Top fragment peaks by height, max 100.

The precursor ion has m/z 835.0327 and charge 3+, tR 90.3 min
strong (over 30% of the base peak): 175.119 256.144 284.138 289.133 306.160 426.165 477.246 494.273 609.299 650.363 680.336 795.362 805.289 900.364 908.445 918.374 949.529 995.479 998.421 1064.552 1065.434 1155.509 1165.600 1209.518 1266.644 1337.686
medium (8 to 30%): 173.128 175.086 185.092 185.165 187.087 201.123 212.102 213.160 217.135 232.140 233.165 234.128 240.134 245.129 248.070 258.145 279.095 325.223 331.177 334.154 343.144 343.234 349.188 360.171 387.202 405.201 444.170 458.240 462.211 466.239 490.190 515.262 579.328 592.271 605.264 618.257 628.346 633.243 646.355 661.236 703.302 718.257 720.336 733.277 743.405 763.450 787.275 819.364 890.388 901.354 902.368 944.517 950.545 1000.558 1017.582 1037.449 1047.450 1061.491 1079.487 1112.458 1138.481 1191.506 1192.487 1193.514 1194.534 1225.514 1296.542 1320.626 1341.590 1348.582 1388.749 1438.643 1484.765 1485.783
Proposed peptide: DC(cam)TFHGSIFPWC(cam)SLDADYVGR 99%
Modified residues: carbamidomethylation on C2 and carbamidomethylation on C12; Chemical formula: C111H155N29O34S2; Mass error: +1.2 ppm; Bonds covered: 16 of 20; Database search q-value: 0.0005; Peptide ends: one end was not made by the enzyme; Residues whose order the peaks leave open: C2-H5, Y18-V19
Fragment matches:
y1: 175.119
y2: 232.140
GSI-H2O internal: 240.134
a2: 248.070
GSI internal: 258.145
PWC(cam) internal: 444.170
y4-NH3: 477.246
y4: 494.273
y5-NH3: 592.271
y5: 609.299
a5: 633.243
b5: 661.236
y6: 680.336
b6: 718.257
b7-H2O: 787.275
y7: 795.362
b7: 805.289
b8-H2O: 900.364
y8: 908.445
b8: 918.374
y9: 995.479
a9: 1037.449
b9: 1065.434
y10-NH3: 1138.481
y10: 1155.509
y20 2+: 1194.534
y11: 1341.590
b11: 1348.582
y12: 1438.643

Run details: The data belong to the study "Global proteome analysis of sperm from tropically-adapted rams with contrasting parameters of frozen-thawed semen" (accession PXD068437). Sampled organism(s): Ovis aries. Sample details: strain: hair sheep. Cleavage enzyme: trypsin. The instrument in this experiment was Q Exactive Plus.